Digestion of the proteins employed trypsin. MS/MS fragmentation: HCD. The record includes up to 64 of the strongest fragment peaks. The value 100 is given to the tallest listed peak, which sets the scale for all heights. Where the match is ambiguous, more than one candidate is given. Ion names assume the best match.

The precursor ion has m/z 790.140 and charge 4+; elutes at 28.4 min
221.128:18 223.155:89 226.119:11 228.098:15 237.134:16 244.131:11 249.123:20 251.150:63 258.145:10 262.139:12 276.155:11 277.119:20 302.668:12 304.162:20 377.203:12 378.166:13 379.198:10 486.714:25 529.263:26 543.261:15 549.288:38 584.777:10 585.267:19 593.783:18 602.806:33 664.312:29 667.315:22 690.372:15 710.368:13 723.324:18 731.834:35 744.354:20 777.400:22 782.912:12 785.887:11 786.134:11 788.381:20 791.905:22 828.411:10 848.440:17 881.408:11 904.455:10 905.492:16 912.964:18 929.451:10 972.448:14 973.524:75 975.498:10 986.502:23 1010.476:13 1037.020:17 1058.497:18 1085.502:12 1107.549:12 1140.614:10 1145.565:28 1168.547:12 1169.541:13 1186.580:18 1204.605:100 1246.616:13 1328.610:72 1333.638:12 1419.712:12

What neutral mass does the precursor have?
3156.531 Da [(m/z − 1.00728) × 4].

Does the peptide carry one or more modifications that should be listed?
Yes, the following: carbamidomethylation on C8.

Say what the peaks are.
* 276.155 = y2
* 377.203 = y3
* 549.288 = y5
* 664.312 = y6
* 777.400 = y7
* 905.492 = y8
* 1107.549 = y10
* 1204.605 = y11
* 602.806 = y11^2
* 1419.712 = y13
* 710.368 = y13^2
* 791.905 = y14^2
* 848.440 = y15^2
* 912.964 = y16^2
* 986.502 = y17^2
* 1037.020 = y18^2
* 1010.476 = y26^3
* 244.131 = b2
* 529.263 = b4
* 486.714 = b8^2
* 1085.502 = b9
* 543.261 = b9^2
* 593.783 = b10^2
* 1333.638 = b11
* 667.315 = b11^2
* 731.834 = b12^2
* 788.381 = b13^2
* 258.145 = y2-H2O
* 1186.580 = y11-H2O
* 904.455 = y16-NH3^2
* 226.119 = b2-H2O
* 1168.547 = b10-H2O
* 1169.541 = b10-NH3
* 584.777 = b10-H2O^2
* 585.267 = b10-NH3^2
* 723.324 = b12-NH3^2
* 785.887 = precursor-NH3^4
* 221.128 = internal TF-CO
* 249.123 = internal TF
* 277.119 = internal FE
* 378.166 = internal TFE
* 379.198 = internal YSK
* 786.134 = precursor-NH3^4+i

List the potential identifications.
KDERPGEC[+57.0215]ITFELYSKPSDKIDATTEK
Confidence: almost certain, 99%